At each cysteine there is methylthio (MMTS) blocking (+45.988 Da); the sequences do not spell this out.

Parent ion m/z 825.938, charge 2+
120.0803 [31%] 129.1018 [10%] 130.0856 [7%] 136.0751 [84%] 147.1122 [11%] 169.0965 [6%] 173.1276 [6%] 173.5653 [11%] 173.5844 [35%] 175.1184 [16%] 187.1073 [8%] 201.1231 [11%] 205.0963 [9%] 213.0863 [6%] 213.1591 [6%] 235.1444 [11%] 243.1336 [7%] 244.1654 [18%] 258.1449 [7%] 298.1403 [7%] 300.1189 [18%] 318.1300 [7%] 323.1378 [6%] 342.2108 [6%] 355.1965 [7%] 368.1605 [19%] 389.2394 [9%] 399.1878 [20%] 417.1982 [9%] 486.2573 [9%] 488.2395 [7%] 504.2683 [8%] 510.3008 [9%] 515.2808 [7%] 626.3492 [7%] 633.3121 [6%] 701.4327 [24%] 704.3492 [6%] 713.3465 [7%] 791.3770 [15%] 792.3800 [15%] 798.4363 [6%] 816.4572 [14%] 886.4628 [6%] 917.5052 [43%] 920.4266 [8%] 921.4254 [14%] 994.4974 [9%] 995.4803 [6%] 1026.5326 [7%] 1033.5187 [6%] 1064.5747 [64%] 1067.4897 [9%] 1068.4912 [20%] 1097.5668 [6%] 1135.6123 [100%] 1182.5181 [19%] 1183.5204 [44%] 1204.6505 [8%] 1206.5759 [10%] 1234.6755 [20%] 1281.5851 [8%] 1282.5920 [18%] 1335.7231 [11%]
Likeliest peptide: VSETVAFTDVNSILR
Estimated probability: 99%
Monoisotopic mass: 1649.8625 Da | Share of listed intensity explained: 40% | Bonds covered: 9 of 14 | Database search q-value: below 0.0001 | Observed mass: 1649.861 Da
What each peak is:
- imm(F), 120.0803
- b2-H2O, 169.0965
- y1, 175.1184
- b2, 187.1073
- b3-H2O, 298.1403
- int. SET-H2O, 300.1189
- int. SET, 318.1300
- b4-H2O, 399.1878
- b4, 417.1982
- y6, 701.4327
- y7, 816.4572
- y8, 917.5052
- y9, 1064.5747
- y10, 1135.6123
- y11, 1234.6755
- y12, 1335.7231
Likely co-fragmented peptide: FGYVDFESAEDLEK (2+, m/z 824.87): y1 147.1122, b2 205.0963, b3 368.1605, y3 389.2394, y4 504.2683, y5 633.3121, y6 704.3492, y7 791.3770, y8 920.4266, y9 1067.4897, y10 1182.5181, y11 1281.5851

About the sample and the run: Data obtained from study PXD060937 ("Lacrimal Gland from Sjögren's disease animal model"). The origin of the sample is Mus musculus. Sample details: material: lacrimal gland; strain: NOR/LtJ (NOD-derived); health: Sjögren's disease model (dry eye); time: 38 weeks of age; extract: urea lysate, S-Trap tryptic digest. Digestion of the proteins employed trypsin. Spectra were acquired by HCD fragmentation; the instrument was Orbitrap Fusion ETD.